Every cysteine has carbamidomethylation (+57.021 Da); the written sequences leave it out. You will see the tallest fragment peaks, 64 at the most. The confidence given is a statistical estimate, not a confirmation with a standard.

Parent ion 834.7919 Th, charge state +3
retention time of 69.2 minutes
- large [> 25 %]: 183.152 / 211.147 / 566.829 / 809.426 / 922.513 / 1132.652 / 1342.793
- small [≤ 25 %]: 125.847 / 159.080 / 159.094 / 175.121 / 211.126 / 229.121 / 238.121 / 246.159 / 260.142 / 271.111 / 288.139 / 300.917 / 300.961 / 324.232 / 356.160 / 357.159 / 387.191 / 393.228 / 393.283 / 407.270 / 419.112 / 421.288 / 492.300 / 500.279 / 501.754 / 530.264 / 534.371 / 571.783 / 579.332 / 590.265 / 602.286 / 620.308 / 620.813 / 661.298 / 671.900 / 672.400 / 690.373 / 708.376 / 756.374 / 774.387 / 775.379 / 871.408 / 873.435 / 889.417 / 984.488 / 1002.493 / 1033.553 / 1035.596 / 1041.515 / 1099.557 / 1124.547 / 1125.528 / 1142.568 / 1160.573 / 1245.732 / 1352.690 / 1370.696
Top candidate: WTSQSALDLGTPLPLITESVFAR
Probability correct: 0.99
Not ruled out: -
Mods: none
Chemical formula: C114H180N28O35
Calculated mass: 2501.3166 Da
Explained intensity: 86%
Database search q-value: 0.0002
Species: Brochothrix thermosphacta
Precursor neutral mass: 2501.354 Da
Order not shown by the fragments: W1-T2, S3-S5, G10-T11
Fragment matches:
mz,ion
159.080,internal-SA
159.094,Imm-W
175.121,y_1
183.152,internal-PL-CO
211.147,internal-PL
229.121,internal-LD
246.159,y_2
260.142,a_2
288.139,b_2
324.232,internal-LPL
357.159,b_3-H2O
387.191,internal-SALD
393.228,y_3
421.288,internal-PLPL
492.300,y_4
534.371,internal-PLPLI
566.829,y_10(2+)
579.332,y_5
590.265,b_5
661.298,b_6
671.900,y_12(2+)
672.400,y_12(2+) isotope
708.376,y_6
756.374,b_7-H2O
774.387,b_7
809.426,y_7
871.408,b_8-H2O
889.417,b_8
922.513,y_8
984.488,b_9-H2O
1002.493,b_9
1035.596,y_9
1041.515,b_10-H2O
1132.652,y_10
1142.568,b_11-H2O
1160.573,b_11
1245.732,y_11
1342.793,y_12
1352.690,b_13-H2O

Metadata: Recorded for this sample: material: bacterial cells; medium: meat simulation medium; time: exponential growth phase. Digest: trypsin. Instrument: Q Exactive HF-X; fragmentation: HCD.